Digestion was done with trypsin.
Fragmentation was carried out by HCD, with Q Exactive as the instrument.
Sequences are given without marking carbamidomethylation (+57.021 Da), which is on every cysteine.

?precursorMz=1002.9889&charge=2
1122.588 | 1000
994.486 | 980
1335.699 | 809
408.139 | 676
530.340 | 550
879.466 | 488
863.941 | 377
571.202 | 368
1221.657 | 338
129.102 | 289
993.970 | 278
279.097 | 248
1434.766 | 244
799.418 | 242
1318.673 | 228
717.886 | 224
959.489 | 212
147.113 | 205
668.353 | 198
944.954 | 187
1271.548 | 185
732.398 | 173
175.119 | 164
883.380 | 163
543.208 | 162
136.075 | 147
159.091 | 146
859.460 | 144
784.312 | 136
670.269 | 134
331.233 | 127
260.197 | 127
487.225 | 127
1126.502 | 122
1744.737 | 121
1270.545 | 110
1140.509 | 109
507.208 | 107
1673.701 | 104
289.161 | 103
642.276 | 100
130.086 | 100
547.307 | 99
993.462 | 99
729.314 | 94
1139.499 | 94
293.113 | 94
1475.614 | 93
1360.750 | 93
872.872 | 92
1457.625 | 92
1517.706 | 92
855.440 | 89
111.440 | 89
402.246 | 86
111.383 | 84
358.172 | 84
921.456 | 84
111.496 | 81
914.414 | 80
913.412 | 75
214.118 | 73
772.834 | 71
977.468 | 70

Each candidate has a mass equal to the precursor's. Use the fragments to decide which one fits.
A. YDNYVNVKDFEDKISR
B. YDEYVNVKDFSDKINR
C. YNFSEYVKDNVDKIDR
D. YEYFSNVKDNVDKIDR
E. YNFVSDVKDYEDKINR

B, sequence YDEYVNVKDFSDKINR. b and y ions matched: 4 for A, 23 for B, 3 for C, 4 for D and 6 for E.

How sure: 0.99
Annotation: 136.08 imm Y; 175.12 y1; 214.12 internal VN; 279.10 b2; 289.16 y2; 293.11 internal EY; 402.25 y3; 408.14 b3; 507.21 internal DEYV; 530.34 y4; 543.21 a4; 571.20 b4; 642.28 a5; 668.35 y11^2+; 670.27 b5; 717.89 y12^2+; 729.31 b12-H2O^2+; 732.40 y6; 784.31 b6; 799.42 y13^2+; 863.94 y14^2+; 879.47 y7; 883.38 b7; 921.46 y15^2+; 977.47 y8-NH3; 993.46 b8-H2O; 993.97 precursor-H2O^2+; 994.49 y8; 1122.59 y9; 1126.50 b9; 1221.66 y10; 1318.67 y11-NH3; 1335.70 y11; 1434.77 y12; 1457.63 b12-H2O